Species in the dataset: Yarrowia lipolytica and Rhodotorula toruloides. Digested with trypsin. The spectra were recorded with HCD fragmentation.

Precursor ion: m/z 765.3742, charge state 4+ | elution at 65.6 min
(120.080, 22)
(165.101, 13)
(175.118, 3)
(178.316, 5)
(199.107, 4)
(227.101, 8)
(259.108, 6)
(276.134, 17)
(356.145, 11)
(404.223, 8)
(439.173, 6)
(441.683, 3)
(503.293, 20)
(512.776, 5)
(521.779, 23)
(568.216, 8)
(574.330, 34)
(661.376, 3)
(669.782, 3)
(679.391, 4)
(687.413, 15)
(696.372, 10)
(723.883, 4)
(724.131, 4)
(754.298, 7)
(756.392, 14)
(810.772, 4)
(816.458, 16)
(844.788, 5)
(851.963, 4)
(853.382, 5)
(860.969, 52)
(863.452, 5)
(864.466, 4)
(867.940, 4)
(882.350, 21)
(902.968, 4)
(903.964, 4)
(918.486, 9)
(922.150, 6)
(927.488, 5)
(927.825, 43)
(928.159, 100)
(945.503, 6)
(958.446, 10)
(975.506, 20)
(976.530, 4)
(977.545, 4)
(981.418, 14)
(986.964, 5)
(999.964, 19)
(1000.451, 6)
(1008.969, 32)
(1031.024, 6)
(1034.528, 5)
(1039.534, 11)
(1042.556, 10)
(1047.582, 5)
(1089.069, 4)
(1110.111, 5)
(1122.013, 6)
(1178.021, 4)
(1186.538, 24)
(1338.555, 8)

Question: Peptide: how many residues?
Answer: Number of residues: 25.

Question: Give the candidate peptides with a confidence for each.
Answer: DWHEWQVQNDPNRPLTPEELAVQTR
Assignment confidence: very high
Next best: none in contention

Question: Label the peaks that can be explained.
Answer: y1 (175.118); y3 (404.223); y4 (503.293); y5 (574.330); y6 (687.413); y7 (816.458); y8 (945.503); y9 (1042.556); y9^2+ (521.779); y15^2+ (860.969); y16^2+ (918.486); y17^2+ (975.506); y18^2+ (1039.534); y19^2+ (1089.069); b3 (439.173); b4 (568.216); b5 (754.298); b6 (882.350); b6^2+ (441.683); b7 (981.418); b10 (1338.555); b10^2+ (669.782); b13^2+ (853.382); b15^2+ (958.446); b16^2+ (1008.969); b18^2+ (1122.013); b19^2+ (1186.538); y8-H2O (927.488); y9-H2O^2+ (512.776); y15-H2O^2+ (851.963); y18-NH3^2+ (1031.024); b16-H2O^2+ (999.964); b16-NH3^2+ (1000.451); b19-NH3^2+ (1178.021); internal TP (199.107); internal PE (227.101); internal PEE (356.145); internal PNRPLT (679.391)

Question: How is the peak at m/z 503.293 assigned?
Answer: The peak at m/z 503.293 belongs to y4, i.e. the last 4 residues (VQTR), charge 1+.

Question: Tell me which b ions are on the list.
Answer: b3, b4, b5, b6, b7, b10, b13, b15, b16, b18 and b19.